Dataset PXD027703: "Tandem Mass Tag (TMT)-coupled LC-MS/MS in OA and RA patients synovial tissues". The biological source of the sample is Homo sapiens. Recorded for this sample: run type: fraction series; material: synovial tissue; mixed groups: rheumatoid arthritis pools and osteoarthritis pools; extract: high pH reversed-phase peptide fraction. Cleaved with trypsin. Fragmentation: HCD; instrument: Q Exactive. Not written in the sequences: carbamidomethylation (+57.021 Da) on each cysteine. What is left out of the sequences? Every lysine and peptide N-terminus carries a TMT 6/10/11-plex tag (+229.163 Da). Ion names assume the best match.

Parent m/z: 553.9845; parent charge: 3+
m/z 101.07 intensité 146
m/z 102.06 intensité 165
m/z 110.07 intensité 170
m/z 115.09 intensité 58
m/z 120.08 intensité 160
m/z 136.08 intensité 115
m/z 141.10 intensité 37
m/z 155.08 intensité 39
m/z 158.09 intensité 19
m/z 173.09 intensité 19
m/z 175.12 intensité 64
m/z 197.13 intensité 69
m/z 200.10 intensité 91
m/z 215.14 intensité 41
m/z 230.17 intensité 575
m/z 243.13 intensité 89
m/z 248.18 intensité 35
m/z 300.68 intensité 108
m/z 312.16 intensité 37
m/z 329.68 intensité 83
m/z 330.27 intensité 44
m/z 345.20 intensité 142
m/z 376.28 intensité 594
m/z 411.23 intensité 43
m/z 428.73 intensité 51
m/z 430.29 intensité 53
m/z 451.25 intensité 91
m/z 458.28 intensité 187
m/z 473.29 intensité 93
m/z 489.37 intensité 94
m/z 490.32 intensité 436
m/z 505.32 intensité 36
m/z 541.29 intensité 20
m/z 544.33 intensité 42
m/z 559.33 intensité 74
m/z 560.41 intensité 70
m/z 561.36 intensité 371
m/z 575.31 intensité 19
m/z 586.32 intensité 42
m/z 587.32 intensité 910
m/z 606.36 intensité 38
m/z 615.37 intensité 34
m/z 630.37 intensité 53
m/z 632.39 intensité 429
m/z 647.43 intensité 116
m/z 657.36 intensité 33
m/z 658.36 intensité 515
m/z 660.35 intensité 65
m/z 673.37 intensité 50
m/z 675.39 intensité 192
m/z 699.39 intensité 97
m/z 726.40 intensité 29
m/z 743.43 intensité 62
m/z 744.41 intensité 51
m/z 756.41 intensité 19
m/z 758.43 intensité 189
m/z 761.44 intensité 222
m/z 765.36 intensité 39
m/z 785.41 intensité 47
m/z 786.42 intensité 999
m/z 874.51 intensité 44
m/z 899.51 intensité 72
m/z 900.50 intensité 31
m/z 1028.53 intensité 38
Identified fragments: 101.07: immonium Q | 102.06: immonium E | 200.10: int AQ | 215.14: int LE-CO | 230.17: intact tag | 243.13: int LE | 345.20: b1 | 376.28: y1 | 430.29: a2 | 458.28: b2 | 473.29: y2-NH3 | 490.32: y2 | 544.33: y3-NH3 | 559.33: a3 | 561.36: y3 | 587.32: b3 | 615.37: y4-NH3 | 630.37: a4 | 632.39: y4 | 658.36: b4 | 743.43: y5-H2O | 744.41: y5-NH3 | 758.43: a5 | 761.44: y5 | 786.42: b5 | 874.51: y6 | 899.51: b6
Leading candidate: DLEAQIEAANK
Reliability: 99%
Modified residues: only the fixed ones; Elemental formula: C66[13C]8H124N16[15N]2O24; Theoretical neutral mass: 1658.9245 Da; Precursor error: +4.3 ppm; Matched intensity: 74%; Backbone bonds with an ion: 10 of 10; Protein: Myosin-10 (MYH10, P35580); Position in protein: 1628-1638; Taxon: Homo sapiens; Observed mass: 1658.932 Da; Order taken from the database: none